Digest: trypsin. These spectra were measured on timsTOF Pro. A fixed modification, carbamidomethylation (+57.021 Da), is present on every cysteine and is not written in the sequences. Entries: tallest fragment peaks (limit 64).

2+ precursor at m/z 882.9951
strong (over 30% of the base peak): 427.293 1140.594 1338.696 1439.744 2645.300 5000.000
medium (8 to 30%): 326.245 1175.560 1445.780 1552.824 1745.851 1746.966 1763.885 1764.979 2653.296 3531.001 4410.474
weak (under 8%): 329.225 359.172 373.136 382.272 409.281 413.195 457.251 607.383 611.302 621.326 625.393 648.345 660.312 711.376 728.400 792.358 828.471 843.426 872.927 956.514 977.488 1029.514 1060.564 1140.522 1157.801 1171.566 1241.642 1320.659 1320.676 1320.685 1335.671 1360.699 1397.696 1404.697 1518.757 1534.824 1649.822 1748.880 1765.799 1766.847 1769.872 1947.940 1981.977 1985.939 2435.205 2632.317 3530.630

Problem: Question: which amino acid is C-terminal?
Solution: K = lysine.

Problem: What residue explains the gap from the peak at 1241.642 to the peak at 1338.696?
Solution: Between the peaks lies a gap of 97.054, matching proline (P), for which the residue mass is 97.053.

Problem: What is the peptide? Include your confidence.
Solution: VLLTPTPSLDSALFYK
Probability correct: 99%
Close rivals: none in contention

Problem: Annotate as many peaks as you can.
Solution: 326.245: b3, 409.281: b4-H2O, 427.293: b4, 607.383: b6-H2O, 611.302: internal PTPSLD, 621.326: y11^2, 625.393: b6, 711.376: y6-NH3, 728.400: y6, 843.426: y7, 956.514: y8, 1140.594: y10, 1241.642: y11, 1320.685: y12-H2O, 1338.696: y12, 1439.744: y13, 1534.824: y14-H2O, 1552.824: y14, 1764.979: prec